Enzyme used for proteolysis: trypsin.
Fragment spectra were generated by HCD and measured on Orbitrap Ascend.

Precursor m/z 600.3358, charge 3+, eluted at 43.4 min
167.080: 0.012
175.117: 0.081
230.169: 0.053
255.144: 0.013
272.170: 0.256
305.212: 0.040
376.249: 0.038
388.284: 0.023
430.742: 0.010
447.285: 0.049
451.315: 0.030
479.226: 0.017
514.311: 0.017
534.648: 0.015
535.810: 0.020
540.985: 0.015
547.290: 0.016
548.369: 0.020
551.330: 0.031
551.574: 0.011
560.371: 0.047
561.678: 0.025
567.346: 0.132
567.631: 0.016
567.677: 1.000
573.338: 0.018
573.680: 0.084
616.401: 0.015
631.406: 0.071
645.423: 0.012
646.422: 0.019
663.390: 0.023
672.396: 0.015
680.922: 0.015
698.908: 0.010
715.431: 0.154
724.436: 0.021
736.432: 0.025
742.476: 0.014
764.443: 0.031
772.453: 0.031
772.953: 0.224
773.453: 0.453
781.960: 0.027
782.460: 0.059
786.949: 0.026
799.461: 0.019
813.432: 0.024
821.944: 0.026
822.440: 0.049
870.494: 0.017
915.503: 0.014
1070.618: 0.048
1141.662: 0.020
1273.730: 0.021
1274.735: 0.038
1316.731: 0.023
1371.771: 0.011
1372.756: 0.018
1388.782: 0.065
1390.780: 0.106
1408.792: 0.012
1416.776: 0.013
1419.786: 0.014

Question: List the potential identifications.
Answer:
* [TMTpro]-AALAPAK[TMTpro]ES[Phospho]PR | very high, 99%

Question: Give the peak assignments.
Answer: 175.12 is y_1; 255.14 is y_2-NH3; 272.17 is y_2; 305.21 is cleaved tag; 376.25 is b_1; 447.29 is b_2; 535.81 is y_7-H3PO4²⁺; 560.37 is b_3; 567.68 is precursor-H3PO4³⁺; 616.40 is b_7²⁺; 631.41 is b_4; 663.39 is y_10-H3PO4²⁺; 680.92 is b_8²⁺; 715.43 is b_9-H3PO4²⁺; 1070.62 is y_7-H3PO4; 1141.66 is y_8-H3PO4

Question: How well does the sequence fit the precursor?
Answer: Calculated m/z 600.3406 implies an error of -8.0 ppm.

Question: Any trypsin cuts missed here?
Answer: The number of missed sites is 1: after K7.